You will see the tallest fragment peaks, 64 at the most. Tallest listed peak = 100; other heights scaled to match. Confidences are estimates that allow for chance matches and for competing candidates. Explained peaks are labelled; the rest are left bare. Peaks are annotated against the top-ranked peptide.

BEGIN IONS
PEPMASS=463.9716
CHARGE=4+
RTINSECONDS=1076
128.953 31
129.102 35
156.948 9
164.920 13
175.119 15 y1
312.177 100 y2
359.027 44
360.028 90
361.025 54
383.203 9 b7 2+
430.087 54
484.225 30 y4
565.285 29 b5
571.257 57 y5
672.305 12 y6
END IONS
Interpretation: AKNNHISASGNSTSGDHR
Chance of being right: 90%
Chemical formula: C72H117N29O29
Theoretical neutral mass: 1851.8572 Da
Precursor error: +0.1 ppm
Intensity explained: 43%
Backbone bonds with an ion: 7 of 17
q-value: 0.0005
Protein's organism: Saccharomyces cerevisiae
Precursor neutral mass: 1851.857 Da

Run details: The sample was taken from Saccharomyces cerevisiae. Sample conditions: material: whole cell lysate, affinity pulldown eluate; medium: YPD; time: mid-exponential phase. Proteins were digested with trypsin. Note that the instrument was Q Exactive.